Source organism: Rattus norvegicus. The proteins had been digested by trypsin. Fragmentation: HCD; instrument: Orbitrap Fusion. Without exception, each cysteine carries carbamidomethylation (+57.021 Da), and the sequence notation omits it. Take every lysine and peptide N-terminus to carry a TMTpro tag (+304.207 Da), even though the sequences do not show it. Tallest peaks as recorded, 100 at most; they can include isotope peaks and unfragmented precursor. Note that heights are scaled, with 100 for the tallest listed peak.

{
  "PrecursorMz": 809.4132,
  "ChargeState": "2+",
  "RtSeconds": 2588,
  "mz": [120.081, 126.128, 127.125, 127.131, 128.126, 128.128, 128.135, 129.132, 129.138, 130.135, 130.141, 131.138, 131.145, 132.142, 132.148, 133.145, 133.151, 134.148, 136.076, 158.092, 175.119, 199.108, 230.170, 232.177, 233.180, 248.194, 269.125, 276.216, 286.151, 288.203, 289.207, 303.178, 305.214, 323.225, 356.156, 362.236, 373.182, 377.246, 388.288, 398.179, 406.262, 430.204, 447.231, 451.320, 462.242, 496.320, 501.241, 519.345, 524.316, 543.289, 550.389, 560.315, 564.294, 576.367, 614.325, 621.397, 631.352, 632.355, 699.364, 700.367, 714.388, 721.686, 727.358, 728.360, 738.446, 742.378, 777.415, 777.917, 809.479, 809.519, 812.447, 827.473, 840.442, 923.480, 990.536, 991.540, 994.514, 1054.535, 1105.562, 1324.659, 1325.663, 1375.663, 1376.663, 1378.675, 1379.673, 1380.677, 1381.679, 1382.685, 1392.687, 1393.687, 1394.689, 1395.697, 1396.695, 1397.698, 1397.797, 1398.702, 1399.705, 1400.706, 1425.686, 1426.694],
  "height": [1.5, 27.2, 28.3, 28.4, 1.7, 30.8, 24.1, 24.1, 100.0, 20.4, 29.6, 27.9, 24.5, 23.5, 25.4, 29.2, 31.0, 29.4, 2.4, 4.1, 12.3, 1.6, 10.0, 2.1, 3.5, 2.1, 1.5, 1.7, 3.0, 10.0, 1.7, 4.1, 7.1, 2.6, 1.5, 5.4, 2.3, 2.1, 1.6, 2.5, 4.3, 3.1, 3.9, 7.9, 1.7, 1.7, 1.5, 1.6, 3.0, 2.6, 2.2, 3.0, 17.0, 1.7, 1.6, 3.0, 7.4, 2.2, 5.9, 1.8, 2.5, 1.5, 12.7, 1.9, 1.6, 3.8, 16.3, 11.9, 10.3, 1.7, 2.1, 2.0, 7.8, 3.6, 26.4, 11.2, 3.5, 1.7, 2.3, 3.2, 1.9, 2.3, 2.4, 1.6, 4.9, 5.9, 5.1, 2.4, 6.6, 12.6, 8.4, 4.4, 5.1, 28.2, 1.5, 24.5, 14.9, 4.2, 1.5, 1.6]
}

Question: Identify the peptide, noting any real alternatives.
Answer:
- GSDYLM[+15.9949]ALGSQR [almost certain, 99%]

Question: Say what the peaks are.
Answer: 126.128 (reporter), 127.125 (reporter), 127.131 (reporter), 128.126 (reporter), 128.128 (reporter), 128.135 (reporter), 129.132 (reporter), 129.138 (reporter), 130.135 (reporter), 130.141 (reporter), 131.138 (reporter), 131.145 (reporter), 132.142 (reporter), 132.148 (reporter), 133.145 (reporter), 133.151 (reporter), 134.148 (reporter), 136.076 (Imm-Y), 158.092 (y1-17), 175.119 (y1), 286.151 (y2-17), 303.178 (y2), 305.214 (whole tag), 362.236 (b1), 373.182 (y3-17), 430.204 (y4-17), 447.231 (y4), 543.289 (y5-17), 560.315 (y5), 564.294 (b3), 614.325 (y6-17), 631.352 (y6), 632.355 (y6+i), 699.364 (a4), 700.367 (a4+i), 714.388 (y7-64), 727.358 (b4), 728.360 (b4+i), 777.415 (p-64^2), 777.917 (p-64^2+i), 812.447 (a5), 827.473 (y8-64), 840.442 (b5), 923.480 (b6-64), 990.536 (y9-64), 991.540 (y9-64+i), 994.514 (b7-64), 1054.535 (y9), 1105.562 (y10-64), 1426.694 (b11-17)

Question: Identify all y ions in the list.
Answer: y1, y2, y4, y5, y6 and y9.

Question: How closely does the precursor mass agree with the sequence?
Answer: Theory gives m/z 809.4149; the error is then -2.1 ppm.

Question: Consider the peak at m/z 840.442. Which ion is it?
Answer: The signal at m/z 840.442 is annotated b5: the first 5 residues (GSDYL), charge 1+.

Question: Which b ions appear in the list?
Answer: b1, b3, b4 and b5.